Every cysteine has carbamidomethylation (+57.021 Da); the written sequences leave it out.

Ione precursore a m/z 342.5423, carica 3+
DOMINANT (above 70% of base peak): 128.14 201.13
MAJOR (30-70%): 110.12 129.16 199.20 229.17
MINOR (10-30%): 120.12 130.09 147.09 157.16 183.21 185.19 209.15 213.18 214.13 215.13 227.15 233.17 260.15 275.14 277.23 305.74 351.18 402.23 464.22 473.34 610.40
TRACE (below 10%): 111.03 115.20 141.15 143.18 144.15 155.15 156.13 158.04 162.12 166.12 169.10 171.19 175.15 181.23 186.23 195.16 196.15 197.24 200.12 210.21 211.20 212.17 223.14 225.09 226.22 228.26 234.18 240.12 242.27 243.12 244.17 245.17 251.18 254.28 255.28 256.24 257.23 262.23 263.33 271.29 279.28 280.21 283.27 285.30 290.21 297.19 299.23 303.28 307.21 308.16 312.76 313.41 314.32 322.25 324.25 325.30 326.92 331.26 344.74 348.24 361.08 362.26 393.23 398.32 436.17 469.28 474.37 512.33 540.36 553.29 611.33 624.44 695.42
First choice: [Acetyl]-LFLHAAALK, probability 0.70
What each peak is:
y1 147.09
y2 260.15
y3 331.26
y4 402.23
y5 473.34
y6 610.40
y6++ 305.74
b2 303.28
b4 553.29
b4++ 277.23
b5++ 312.76
b6 695.42
y2-NH3 243.12
a1 128.14
a2 275.14
immonium H 110.12
immonium F 120.12
y5 isotope 474.37

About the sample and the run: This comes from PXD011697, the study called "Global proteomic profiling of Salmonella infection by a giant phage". This sample is of Salmonella phage SPN3US origin. Sample details: material: cells; medium: M9CA medium with glucose. Digested with trypsin. The instrument in this experiment was Orbitrap Fusion Lumos. Expect fragment mass errors of up to 0.5 m/z.